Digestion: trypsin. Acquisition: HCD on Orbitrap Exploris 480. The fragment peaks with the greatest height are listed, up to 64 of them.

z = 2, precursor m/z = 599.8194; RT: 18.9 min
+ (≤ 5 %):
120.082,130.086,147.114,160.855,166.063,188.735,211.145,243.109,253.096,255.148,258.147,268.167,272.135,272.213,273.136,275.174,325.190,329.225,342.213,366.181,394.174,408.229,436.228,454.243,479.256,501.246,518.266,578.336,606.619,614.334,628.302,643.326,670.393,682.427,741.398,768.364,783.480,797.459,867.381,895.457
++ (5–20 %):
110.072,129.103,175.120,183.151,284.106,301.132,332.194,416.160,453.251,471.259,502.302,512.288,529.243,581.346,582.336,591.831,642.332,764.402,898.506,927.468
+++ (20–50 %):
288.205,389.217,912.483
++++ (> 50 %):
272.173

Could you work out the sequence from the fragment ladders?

The neutral mass calculated from the precursor m/z 599.8194 and charge 2+ is 1197.624 Da.

y ladder from the C-terminus, baseline water + proton = 19.018:
y1 175.120: +156.102 = R
y2 272.173: +97.053 = P
y? 670.393: +398.220 = a stretch of undetermined residues
y? 783.480: +113.087 = L/I
y? 898.506: +115.026 = D
Between the last y ion and the whole peptide (MH+): 300.13 = a gap that may be H + Y, or N + W (this step gives no order)

b series, read from the N-terminus, starting from a proton (1.007):
b2 301.132: +300.125 = a gap that may be H + Y, or N + W (this step gives no order)
b3 416.160: +115.028 = D
b4 529.243: +113.083 = L/I
b5 642.332: +113.089 = L/I
b6 741.398: +99.066 = V
b? 927.468: +186.070 = a gap that may be W, or A + D, or E + G (this step gives no order)
Last b ion to whole peptide (MH+, less water): 253.15 = a gap that may be P + R (this step gives no order)

The steps fix <gap 300.125>DLLV<gap 186.070>PR, where a mass stands for residues that they leave open. Mass does not tell L from I, so L stands for either.

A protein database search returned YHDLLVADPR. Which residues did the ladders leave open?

300.125: YH, 300.122 by calculation
186.070: AD, 186.064 by calculation
Peptide mass: 1197.614 Da (calculated).

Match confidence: almost certain
Assigned peaks:
  110.072 immonium H
  175.120 y1
  253.096 int HD
  255.148 y2-NH3
  272.173 y2
  273.136 a2
  301.132 b2
  366.181 int HDL
  416.160 b3
  501.246 a4
  529.243 b4
  614.334 a5
  642.332 b5
  670.393 y6
  741.398 b6
  783.480 y7
  898.506 y8
  927.468 b8